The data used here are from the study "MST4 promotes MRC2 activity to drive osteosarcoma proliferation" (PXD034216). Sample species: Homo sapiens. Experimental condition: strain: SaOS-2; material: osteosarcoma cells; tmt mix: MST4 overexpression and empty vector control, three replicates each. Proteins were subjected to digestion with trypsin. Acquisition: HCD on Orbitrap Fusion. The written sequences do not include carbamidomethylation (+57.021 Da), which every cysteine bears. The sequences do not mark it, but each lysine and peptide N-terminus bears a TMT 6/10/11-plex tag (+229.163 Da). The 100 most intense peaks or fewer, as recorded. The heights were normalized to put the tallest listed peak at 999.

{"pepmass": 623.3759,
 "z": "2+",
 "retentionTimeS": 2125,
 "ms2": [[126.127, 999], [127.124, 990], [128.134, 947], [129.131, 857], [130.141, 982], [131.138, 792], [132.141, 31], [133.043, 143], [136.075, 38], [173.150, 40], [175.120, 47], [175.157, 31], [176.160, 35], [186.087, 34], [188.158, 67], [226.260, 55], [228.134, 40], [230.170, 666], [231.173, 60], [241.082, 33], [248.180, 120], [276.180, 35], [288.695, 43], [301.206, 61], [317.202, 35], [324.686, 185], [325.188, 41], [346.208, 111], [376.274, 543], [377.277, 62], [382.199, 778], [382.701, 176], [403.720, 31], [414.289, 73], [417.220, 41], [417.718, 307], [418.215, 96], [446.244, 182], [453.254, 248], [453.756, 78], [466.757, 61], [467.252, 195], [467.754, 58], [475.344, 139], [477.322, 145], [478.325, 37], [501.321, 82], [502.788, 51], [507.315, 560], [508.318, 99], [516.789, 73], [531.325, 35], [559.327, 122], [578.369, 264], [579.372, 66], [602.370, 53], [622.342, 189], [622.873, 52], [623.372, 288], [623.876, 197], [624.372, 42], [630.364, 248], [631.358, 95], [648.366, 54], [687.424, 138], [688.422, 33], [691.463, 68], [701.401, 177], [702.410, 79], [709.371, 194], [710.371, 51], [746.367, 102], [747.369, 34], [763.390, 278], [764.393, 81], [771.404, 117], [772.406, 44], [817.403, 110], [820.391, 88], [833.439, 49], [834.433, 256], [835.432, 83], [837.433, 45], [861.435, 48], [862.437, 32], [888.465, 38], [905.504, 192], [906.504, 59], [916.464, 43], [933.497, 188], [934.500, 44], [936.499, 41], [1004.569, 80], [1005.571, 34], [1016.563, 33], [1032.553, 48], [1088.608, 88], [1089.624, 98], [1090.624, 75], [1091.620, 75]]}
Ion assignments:
ion	m/z
y1 +K	376.274
y2 +V	475.344
y4 +PD	687.424
b1 +S	317.202
b2 +E	446.244
b3 +L	559.327
b5 +PD	771.404
prec(2+)	623.372
whole tag	230.170
tag reporter	126.127
tag reporter	127.124
tag reporter	128.134
tag reporter	129.131
tag reporter	130.141
tag reporter	131.138
tag reporter+i	132.141
whole tag+i	231.173
y1+i	377.277
prec(2+)+i	623.876
prec(2+)+2i	624.372
y4+i	688.422
b5+i	772.406
Best candidate: SELPDVK
Match confidence: probable
PTMs: only the fixed ones
Formula: C50[13C]8H98N10[15N]2O17
Calculated monoisotopic mass: 1244.7382 Da
Precursor mass error: -0.8 ppm
Matched intensity: 50%
Cleavages seen: 5 of 6
Protein match: Intermembrane lipid transfer protein VPS13A (VPS13A, Q96RL7)
Residues: 686-692
Neutral mass: 1244.737 Da
Order taken from the database: P4-D5